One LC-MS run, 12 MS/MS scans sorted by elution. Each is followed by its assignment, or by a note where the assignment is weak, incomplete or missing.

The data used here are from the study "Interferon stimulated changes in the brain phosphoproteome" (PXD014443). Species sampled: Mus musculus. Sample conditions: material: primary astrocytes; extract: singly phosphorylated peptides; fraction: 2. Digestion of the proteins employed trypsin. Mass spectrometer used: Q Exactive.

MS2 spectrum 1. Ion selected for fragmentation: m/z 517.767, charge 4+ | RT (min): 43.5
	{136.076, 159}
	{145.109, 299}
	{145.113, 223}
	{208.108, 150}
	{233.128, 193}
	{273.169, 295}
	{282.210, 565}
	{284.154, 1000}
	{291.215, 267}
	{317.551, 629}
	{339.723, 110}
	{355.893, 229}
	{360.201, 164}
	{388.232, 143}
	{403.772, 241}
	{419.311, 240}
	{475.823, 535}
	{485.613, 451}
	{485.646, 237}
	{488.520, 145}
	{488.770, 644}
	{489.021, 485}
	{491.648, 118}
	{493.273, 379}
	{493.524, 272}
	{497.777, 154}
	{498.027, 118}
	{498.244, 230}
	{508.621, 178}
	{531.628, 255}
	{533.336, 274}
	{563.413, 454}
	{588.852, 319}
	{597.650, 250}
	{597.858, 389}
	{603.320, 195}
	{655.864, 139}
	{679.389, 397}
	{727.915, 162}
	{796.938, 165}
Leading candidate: (+144.10)-QSSS(+79.97)PYEDK(+144.10)DK(+144.10)K(+144.10), probability 70%; (+144.10)-QSS(+79.97)SPYEDK(+144.10)DK(+144.10)K(+144.10), probability 25%
The fragments leave the site open.
Assignments for the first candidate:
y1: 291.22
y2: 563.41
y2²⁺: 282.21
y3²⁺: 339.72
y4²⁺: 475.82
y4³⁺: 317.55
y5²⁺: 533.34
y5³⁺: 355.89
y6²⁺: 597.86
y7²⁺: 679.39
y8²⁺: 727.92
y8³⁺: 485.61
b1: 273.17
b2: 360.20
y6-H2O²⁺: 588.85
precursor-H3PO4⁴⁺: 493.27
internal DK(+144.10): 388.23
imm. Y: 136.08
cleaved tag: 145.11
precursor-H3PO4⁴⁺ M+1: 493.52

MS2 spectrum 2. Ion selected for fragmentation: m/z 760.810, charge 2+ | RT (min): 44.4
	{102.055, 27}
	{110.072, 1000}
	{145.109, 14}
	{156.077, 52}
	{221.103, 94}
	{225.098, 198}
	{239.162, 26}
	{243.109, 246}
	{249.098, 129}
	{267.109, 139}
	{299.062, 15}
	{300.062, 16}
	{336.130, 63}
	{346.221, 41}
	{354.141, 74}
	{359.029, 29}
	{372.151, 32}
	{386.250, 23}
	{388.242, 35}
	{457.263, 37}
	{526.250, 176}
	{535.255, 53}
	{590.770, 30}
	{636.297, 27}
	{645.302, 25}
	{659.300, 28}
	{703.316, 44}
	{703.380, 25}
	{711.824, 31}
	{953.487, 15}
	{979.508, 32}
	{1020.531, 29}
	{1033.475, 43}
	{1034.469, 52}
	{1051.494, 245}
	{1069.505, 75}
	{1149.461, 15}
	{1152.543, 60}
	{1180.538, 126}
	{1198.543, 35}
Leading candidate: (+144.10)-SRS(+79.97)FSSSADEHS, probability 45%; (+144.10)-SRSFSS(+79.97)SADEHS, probability 15%; (+144.10)-SRSFS(+79.97)SSADEHS, probability 15%; (+144.10)-SRSFSSS(+79.97)ADEHS, probability 10%
The fragments leave the site open.
Assignments for the first candidate:
y2: 243.11
y3: 372.15
b2: 388.24
b9: 1149.46
y2-H2O: 225.10
y3-H2O: 354.14
b3-H3PO4: 457.26
b9-H3PO4: 1051.49
b9-H3PO4²⁺: 526.25
b10-H3PO4: 1180.54
b10-H3PO4²⁺: 590.77
b11-H3PO4²⁺: 659.30
precursor-H3PO4²⁺: 711.82
internal EH-H2O: 249.10
internal EH: 267.11
imm. E: 102.06
imm. H: 110.07
cleaved tag: 145.11

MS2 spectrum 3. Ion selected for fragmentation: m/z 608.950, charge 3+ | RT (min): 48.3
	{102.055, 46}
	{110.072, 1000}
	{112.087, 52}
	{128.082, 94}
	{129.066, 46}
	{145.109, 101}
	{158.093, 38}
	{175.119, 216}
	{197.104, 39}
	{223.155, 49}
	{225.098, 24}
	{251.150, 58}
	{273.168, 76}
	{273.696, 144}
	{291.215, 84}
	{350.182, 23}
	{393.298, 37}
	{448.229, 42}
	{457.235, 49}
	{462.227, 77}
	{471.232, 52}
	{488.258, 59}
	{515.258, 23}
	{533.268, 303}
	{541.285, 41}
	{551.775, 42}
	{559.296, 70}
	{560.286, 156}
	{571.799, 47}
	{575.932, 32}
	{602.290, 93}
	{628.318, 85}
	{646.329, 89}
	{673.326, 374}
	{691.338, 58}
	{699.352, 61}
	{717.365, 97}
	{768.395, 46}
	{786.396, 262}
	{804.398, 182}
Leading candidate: (+144.10)-QAGSASASHLAS(+79.97)PSSSR, probability 95%
Assignments:
y1: 175.12
y5: 533.27
b1: 273.17
b4: 488.26
b5: 559.30
b6: 646.33
b7: 717.37
b8: 804.40
b9²⁺: 471.23
y1-NH3: 158.09
y5-H2O: 515.26
y6-H3PO4: 602.29
y7-H3PO4: 673.33
b5-H2O: 541.29
b6-H2O: 628.32
b7-H2O: 699.35
b9-H2O²⁺: 462.23
internal AG: 129.07
internal SH-CO: 197.10
internal HL-CO: 223.16
internal SH: 225.10
internal HL: 251.15
imm. H: 110.07
imm. R-NH3: 112.09
cleaved tag: 145.11

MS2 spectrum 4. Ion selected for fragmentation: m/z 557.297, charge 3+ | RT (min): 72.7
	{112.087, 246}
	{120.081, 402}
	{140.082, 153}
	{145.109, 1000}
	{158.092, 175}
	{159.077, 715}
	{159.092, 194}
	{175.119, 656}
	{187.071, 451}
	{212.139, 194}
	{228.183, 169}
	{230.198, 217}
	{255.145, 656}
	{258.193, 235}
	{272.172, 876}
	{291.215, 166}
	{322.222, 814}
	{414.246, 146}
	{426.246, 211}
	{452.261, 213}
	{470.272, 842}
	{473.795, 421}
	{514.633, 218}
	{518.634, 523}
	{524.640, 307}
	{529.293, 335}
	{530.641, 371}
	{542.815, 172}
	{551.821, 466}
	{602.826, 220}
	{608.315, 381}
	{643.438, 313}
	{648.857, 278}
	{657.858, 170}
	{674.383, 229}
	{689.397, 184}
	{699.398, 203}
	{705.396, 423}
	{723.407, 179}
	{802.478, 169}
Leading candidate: (+144.10)-LSSLEK(+144.10)SS(+79.97)PTPR, probability 90%; (+144.10)-LSSLEK(+144.10)S(+79.97)SPTPR, probability 10%
The fragments leave the site open.
Assignments for the first candidate:
y1: 175.12
y2: 272.17
y4: 470.27
b1: 258.19
b5: 674.38
b6²⁺: 473.80
y1-NH3: 158.09
y2-NH3: 255.15
y4-H2O: 452.26
y11-H3PO4²⁺: 657.86
b3-H2O: 414.25
b8-H3PO4²⁺: 551.82
b11-H3PO4²⁺: 699.40
a1: 230.20
precursor-H3PO4³⁺: 524.64
imm. R-NH3: 112.09
cleaved tag: 145.11

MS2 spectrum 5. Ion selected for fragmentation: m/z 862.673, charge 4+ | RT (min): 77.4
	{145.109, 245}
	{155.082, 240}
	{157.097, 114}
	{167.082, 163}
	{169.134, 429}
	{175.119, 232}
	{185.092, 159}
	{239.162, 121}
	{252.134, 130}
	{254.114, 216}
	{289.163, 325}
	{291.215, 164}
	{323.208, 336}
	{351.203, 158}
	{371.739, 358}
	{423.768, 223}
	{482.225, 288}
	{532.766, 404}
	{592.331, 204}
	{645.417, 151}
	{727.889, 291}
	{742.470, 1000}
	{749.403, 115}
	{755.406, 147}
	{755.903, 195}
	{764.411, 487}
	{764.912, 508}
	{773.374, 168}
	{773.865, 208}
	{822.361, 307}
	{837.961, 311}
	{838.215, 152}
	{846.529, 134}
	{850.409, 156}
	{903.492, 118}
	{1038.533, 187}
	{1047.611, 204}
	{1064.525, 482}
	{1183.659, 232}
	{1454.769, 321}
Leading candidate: (+144.10)-YGGSVGSRSS(+79.97)PPATDPGPVPSSPSQEPPTK(+144.10)R, probability 45%; (+144.10)-YGGS(+79.97)VGSRSSPPATDPGPVPSSPSQEPPTK(+144.10)R, probability 30%; (+144.10)-YGGSVGS(+79.97)RSSPPATDPGPVPSSPSQEPPTK(+144.10)R, probability 10%; (+144.10)-YGGSVGSRS(+79.97)SPPATDPGPVPSSPSQEPPTK(+144.10)R, probability 5%
The fragments leave the site open.
Assignments for the first candidate:
y1: 175.12
y4: 645.42
y4²⁺: 323.21
y5: 742.47
y5²⁺: 371.74
y9: 1183.66
y9²⁺: 592.33
y12: 1454.77
y12²⁺: 727.89
b15²⁺: 822.36
b10-H3PO4: 1064.53
b10-H3PO4²⁺: 532.77
b15-H3PO4²⁺: 773.37
b17-H3PO4²⁺: 850.41
internal PG: 155.08
internal VG: 157.10
internal PS-H2O: 167.08
internal PS: 185.09
internal PGP: 252.13
internal PGPV: 351.20
internal PPATD: 482.23
cleaved tag: 145.11

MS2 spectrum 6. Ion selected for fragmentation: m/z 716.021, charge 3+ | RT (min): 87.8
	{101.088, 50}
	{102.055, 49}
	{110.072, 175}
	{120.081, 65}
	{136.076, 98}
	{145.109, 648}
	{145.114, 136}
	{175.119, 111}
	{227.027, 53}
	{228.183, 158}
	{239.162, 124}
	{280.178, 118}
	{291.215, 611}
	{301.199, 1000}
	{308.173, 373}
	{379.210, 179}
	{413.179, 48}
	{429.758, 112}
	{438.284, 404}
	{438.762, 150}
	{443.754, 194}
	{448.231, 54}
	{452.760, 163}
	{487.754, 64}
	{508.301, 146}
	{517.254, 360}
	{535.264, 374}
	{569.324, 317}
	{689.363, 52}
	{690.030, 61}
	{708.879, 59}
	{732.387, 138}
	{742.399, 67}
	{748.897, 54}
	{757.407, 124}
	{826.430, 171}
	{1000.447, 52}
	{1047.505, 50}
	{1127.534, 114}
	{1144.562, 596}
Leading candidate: (+144.10)-YASS(+79.97)PK(+144.10)PNNSYMFK(+144.10), probability 65%; (+144.10)-YAS(+79.97)SPK(+144.10)PNNSYMFK(+144.10), probability 35%
The fragments leave the site open.
Assignments for the first candidate:
y1: 291.22
y2: 438.28
y3: 569.32
y4: 732.39
y7: 1047.51
y8: 1144.56
y9²⁺: 708.88
y10²⁺: 757.41
b1: 308.17
b2: 379.21
y8-NH3: 1127.53
y10-NH3²⁺: 748.90
b3-H2O: 448.23
b4-H3PO4: 535.26
b6-H3PO4²⁺: 452.76
a1: 280.18
internal PNNS: 413.18
imm. F: 120.08
imm. Y: 136.08
cleaved tag: 145.11

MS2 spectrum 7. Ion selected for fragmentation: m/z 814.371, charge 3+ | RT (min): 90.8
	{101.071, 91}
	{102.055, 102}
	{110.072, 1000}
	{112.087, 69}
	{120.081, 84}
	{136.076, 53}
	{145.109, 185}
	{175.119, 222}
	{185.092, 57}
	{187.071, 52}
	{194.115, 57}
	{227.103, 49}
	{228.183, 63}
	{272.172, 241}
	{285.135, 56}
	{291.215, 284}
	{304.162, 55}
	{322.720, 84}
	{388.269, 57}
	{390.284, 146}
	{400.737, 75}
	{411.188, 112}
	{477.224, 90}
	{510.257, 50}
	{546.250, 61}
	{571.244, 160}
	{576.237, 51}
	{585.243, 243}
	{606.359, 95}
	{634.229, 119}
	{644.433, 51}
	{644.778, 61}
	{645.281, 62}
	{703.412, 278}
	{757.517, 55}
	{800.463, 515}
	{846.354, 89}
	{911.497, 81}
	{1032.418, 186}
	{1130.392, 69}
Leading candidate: (+144.10)-MSNS(+79.97)QGDGEHFVQPPSEVK(+144.10), probability 95%
Assignments:
y1: 291.22
y2: 390.28
y4: 606.36
y5: 703.41
y6: 800.46
y6²⁺: 400.74
b3: 477.22
b9: 1130.39
b10²⁺: 634.23
y7-NH3: 911.50
b4-H3PO4: 546.25
b7-H3PO4: 846.35
b9-H3PO4: 1032.42
b10-H3PO4²⁺: 585.24
internal PS: 185.09
internal GE: 187.07
internal HF: 285.14
internal PPSE: 411.19
internal PPSEV: 510.26
imm. Q: 101.07
imm. E: 102.06
imm. H: 110.07
imm. F: 120.08
cleaved tag: 145.11

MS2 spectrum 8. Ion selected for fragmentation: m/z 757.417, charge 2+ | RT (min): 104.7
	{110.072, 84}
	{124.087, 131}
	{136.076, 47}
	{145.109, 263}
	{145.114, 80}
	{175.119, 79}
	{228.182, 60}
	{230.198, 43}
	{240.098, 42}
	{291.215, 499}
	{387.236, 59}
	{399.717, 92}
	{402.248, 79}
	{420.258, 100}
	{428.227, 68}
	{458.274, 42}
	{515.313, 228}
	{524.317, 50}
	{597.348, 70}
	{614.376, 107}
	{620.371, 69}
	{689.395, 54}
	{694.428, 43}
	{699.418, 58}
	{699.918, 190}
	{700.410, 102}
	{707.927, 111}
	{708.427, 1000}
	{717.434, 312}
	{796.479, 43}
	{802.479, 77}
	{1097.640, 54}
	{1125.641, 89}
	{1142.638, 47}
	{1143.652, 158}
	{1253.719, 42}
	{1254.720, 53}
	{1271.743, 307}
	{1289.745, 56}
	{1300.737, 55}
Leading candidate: (+144.10)-LEARLS(+79.97)SLEK(+144.10), probability 95%
Assignments:
y1: 291.22
y2: 420.26
y4: 620.37
b2: 387.24
b3: 458.27
b4: 614.38
y2-H2O: 402.25
y5-H3PO4: 689.40
y6-H3PO4: 802.48
y8-H3PO4²⁺: 515.31
b4-NH3: 597.35
b6-H3PO4: 796.48
b9-H3PO4: 1125.64
a1: 230.20
precursor-H3PO4²⁺: 708.43
cleaved tag: 145.11

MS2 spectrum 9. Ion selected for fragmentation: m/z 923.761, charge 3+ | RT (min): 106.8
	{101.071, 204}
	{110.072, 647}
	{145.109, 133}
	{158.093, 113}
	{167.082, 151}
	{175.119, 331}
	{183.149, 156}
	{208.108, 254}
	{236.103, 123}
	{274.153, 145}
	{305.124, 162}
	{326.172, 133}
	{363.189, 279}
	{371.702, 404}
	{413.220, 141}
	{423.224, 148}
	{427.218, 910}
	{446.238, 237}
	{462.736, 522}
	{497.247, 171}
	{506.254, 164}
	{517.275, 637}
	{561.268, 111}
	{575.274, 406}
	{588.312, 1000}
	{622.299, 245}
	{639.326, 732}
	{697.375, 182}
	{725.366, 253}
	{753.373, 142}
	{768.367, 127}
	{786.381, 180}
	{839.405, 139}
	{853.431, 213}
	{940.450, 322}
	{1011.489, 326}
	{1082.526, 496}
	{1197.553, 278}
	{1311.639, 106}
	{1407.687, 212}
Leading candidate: (+144.10)-ETAAAHQAS(+79.97)SSPPIDAATAEPYGFR, probability 50%; (+144.10)-ETAAAHQASSS(+79.97)PPIDAATAEPYGFR, probability 40%; (+144.10)-ETAAAHQASS(+79.97)SPPIDAATAEPYGFR, probability 10%
The fragments leave the site open.
Assignments for the first candidate:
y1: 175.12
y5: 639.33
y6: 768.37
y7: 839.41
y8: 940.45
y9: 1011.49
y9²⁺: 506.25
y10: 1082.53
y11: 1197.55
y13: 1407.69
b1: 274.15
b3: 446.24
b4: 517.28
b5: 588.31
b6: 725.37
b6²⁺: 363.19
b7: 853.43
b7²⁺: 427.22
b8²⁺: 462.74
y1-NH3: 158.09
y5-NH3: 622.30
b9-H3PO4²⁺: 497.25
a6: 697.38
internal PID: 326.17
internal PPID: 423.22
imm. Q: 101.07
imm. H: 110.07
cleaved tag: 145.11

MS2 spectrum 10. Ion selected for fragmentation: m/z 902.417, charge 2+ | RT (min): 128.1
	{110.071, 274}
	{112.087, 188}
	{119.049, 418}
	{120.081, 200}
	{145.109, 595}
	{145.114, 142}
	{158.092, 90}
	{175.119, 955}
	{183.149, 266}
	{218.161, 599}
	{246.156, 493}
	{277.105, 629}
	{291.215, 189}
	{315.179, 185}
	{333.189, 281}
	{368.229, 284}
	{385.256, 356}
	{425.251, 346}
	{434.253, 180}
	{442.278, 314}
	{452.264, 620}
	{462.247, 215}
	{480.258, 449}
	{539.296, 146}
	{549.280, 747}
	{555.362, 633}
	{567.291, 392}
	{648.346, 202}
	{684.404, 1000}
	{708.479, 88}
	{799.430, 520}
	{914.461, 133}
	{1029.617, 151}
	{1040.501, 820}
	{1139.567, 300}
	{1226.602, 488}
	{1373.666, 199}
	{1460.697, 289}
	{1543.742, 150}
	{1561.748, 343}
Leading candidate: (+144.10)-TSFSVGS(+79.97)DDELGPIR, probability 99%
Assignments:
y1: 175.12
y3: 385.26
y4: 442.28
y5: 555.36
y6: 684.40
y7: 799.43
y8: 914.46
b1: 246.16
b2: 333.19
b3: 480.26
b4: 567.29
y1-NH3: 158.09
y3-NH3: 368.23
y4-NH3: 425.25
y10-H3PO4: 1040.50
y11-H3PO4: 1139.57
y12-H3PO4: 1226.60
y13-H3PO4: 1373.67
y14-H3PO4: 1460.70
b2-H2O: 315.18
b3-H2O: 462.25
b4-H2O: 549.28
b5-H2O: 648.35
a1: 218.16
a3: 452.26
a4: 539.30
imm. R-NH3: 112.09
imm. F: 120.08
cleaved tag: 145.11

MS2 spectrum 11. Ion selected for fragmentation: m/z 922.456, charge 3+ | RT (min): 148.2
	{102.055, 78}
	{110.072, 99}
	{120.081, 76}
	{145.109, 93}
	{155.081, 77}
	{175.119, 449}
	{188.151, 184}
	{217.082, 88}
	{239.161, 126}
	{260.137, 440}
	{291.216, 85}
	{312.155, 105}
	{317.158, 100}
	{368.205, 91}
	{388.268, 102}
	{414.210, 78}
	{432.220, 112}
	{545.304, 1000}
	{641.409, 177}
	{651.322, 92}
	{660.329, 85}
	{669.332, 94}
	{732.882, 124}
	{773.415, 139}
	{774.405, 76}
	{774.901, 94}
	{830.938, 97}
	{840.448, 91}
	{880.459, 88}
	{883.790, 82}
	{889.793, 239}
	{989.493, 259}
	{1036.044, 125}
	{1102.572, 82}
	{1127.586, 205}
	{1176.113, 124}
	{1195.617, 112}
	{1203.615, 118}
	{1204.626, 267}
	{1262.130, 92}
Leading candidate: (+144.10)-DGPPSALGS(+79.97)RESLATLSELDLGAER, probability 75%; (+144.10)-DGPPSALGSRES(+79.97)LATLSELDLGAER, probability 15%; (+144.10)-DGPPS(+79.97)ALGSRESLATLSELDLGAER, probability 10%
The fragments leave the site open.
Assignments for the first candidate:
y1: 175.12
y4: 432.22
y5: 545.30
y6: 660.33
y7: 773.42
y9: 989.49
y10: 1102.57
y11: 1203.62
y16²⁺: 880.46
b1: 260.14
b2: 317.16
b3: 414.21
b6: 669.33
y22-H3PO4²⁺: 1127.59
y23-H3PO4²⁺: 1176.11
y24-H3PO4²⁺: 1204.63
b6-H2O: 651.32
b14-H3PO4²⁺: 732.88
precursor-H3PO4³⁺: 889.79
internal GP: 155.08
internal ES: 217.08
imm. E: 102.06
cleaved tag: 145.11

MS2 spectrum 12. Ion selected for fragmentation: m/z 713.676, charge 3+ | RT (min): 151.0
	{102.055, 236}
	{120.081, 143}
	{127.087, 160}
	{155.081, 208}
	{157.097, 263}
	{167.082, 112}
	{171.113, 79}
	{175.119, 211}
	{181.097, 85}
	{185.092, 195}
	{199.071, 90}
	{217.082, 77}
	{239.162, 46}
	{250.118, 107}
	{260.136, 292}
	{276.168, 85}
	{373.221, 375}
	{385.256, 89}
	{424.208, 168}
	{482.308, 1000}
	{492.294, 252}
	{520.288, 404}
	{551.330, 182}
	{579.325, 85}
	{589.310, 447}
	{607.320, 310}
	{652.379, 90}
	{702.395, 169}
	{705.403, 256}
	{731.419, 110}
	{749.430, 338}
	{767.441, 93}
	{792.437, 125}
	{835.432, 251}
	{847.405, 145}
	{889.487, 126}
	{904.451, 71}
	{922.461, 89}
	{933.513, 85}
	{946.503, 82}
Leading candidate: (+144.10)-DLFSLDSEGPSPTS(+79.97)PPLR, probability 98%
Assignments:
y1: 175.12
y3: 385.26
y4: 482.31
y7: 847.41
y7²⁺: 424.21
b1: 260.14
b2: 373.22
b3: 520.29
b4: 607.32
b6: 835.43
b7: 922.46
y5-H3PO4: 551.33
y5-H3PO4²⁺: 276.17
y6-H3PO4: 652.38
y7-H3PO4: 749.43
y9-H3PO4: 933.51
b4-H2O: 589.31
b5-H2O: 702.40
b7-H2O: 904.45
a3: 492.29
a4: 579.33
internal GP-CO: 127.09
internal GP: 155.08
internal PS-CO: 157.10
internal PS-H2O: 167.08
internal PS: 185.09
internal SE-H2O: 199.07
internal SE: 217.08
imm. E: 102.06
imm. F: 120.08